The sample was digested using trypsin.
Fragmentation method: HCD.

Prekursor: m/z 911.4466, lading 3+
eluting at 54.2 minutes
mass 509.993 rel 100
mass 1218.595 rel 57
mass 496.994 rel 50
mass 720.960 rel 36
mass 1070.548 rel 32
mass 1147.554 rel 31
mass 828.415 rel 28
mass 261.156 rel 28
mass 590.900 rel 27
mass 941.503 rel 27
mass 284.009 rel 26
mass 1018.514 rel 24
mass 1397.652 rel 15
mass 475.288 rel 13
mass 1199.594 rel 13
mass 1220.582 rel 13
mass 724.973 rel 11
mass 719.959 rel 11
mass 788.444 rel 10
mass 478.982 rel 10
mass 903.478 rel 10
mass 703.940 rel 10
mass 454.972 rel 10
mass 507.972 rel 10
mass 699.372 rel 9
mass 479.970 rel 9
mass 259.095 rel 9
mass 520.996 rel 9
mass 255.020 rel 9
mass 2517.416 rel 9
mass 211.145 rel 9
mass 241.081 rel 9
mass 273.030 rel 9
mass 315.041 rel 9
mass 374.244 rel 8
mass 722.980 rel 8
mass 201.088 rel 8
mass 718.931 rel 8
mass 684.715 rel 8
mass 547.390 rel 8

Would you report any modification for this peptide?
No reportable modification.

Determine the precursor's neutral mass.
2731.318 Da, where the mass equals 3 times (m/z − 1.00728).

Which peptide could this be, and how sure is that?
PIYPVEELEEESVAEDDAELTLNK
Chance of being right: 99%

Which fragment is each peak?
{"201.088": "internal AE", "211.145": "b2", "241.081": "internal EE-H2O", "259.095": "internal EE", "261.156": "y2", "374.244": "y3", "475.288": "y4", "699.372": "b6", "788.444": "y7", "828.415": "b7", "903.478": "y8", "941.503": "b8", "1018.514": "y9", "1070.548": "b9", "1147.554": "y10", "1199.594": "b10", "1218.595": "y11", "1397.652": "b12-H2O"}

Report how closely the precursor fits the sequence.
Using the theoretical m/z of 911.4394, one obtains an error of +7.9 ppm.

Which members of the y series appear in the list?
y2, y3, y4, y7, y8, y9, y10 and y11.

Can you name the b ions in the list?
b2, b6, b7, b8, b9 and b10.